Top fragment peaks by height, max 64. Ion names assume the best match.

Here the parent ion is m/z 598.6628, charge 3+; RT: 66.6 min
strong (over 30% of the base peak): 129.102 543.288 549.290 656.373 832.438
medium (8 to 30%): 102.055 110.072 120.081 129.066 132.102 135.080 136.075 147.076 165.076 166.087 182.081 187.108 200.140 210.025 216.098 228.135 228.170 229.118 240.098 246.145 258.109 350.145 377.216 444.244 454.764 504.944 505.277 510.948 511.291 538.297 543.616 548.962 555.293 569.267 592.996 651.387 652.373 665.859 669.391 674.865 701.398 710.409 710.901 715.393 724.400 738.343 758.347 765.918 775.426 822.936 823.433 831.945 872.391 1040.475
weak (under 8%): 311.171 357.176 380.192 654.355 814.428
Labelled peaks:
ion	m/z
y1 +L	132.102
y2 +N	246.145
b2 +EQ	258.109
b3 +V	357.176
b6 +KAI	669.391
b12++	674.865
b13++ +V	724.400
b15++ +TN	831.945
y2-H2O	228.135
y2-NH3	229.118
y7-NH3	738.343
b2-H2O	240.098
b5-H2O	538.297
b6-H2O	651.387
b6-NH3	652.373
b8-H2O++	454.764
b12-H2O++	665.859
b13-H2O++	715.393
b14-H2O++	765.918
b15-H2O++	822.936
b15-NH3++	823.433
a1	102.055
imm(H)	110.072
First choice: EQVKAIKELGDHVTNL (probable, 90%)
Mods: none
Elemental formula: C78H132N22O26
Calculated monoisotopic mass: 1792.9683 Da
Precursor mass error: -1.0 ppm
Explained intensity: 34%
Bond coverage: 7 of 15
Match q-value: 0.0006
Taxon: Homo sapiens
Precursor neutral mass: 1792.967 Da
Termini: one end was not made by the enzyme
Order taken from the database: E1-Q2, K4-I6, K7-H12

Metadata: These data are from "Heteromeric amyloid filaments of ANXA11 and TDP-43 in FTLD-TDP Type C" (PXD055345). Source organism: Homo sapiens. The sample: material: prefrontal cortex, sarkosyl-insoluble filament extract; clinical group: FTLD-TDP type C; extract: sarkosyl-insoluble, chymotrypsin digest; fraction: 3. The protease here was chymotrypsin. MS/MS on Q Exactive Plus, fragmentation by HCD.